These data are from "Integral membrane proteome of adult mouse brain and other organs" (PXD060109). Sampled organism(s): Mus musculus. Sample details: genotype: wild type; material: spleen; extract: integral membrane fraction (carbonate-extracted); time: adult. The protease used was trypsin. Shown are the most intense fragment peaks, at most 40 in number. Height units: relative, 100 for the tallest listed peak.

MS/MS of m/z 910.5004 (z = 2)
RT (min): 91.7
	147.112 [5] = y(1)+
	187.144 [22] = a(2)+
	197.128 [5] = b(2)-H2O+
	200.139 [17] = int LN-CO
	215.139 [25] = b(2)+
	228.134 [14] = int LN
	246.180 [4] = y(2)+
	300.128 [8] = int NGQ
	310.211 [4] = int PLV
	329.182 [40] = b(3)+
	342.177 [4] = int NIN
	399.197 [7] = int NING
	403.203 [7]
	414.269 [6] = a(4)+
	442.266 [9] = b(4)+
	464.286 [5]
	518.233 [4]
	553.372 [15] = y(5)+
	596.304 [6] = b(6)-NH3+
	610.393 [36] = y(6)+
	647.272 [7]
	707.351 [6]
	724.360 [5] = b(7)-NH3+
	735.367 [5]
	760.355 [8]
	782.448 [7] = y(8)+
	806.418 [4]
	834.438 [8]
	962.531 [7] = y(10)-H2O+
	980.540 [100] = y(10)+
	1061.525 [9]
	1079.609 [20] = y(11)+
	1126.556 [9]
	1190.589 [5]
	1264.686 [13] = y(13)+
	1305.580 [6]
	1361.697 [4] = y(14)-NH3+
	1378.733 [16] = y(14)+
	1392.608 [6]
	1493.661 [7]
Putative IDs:
1. TLNINGQVPTGDGPPLVK (near certain)
Chemical formula: C80H134N22O26
Theoretical neutral mass: 1818.9840 Da
Explained intensity: 81%
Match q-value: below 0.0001
Precursor neutral mass: 1818.986 Da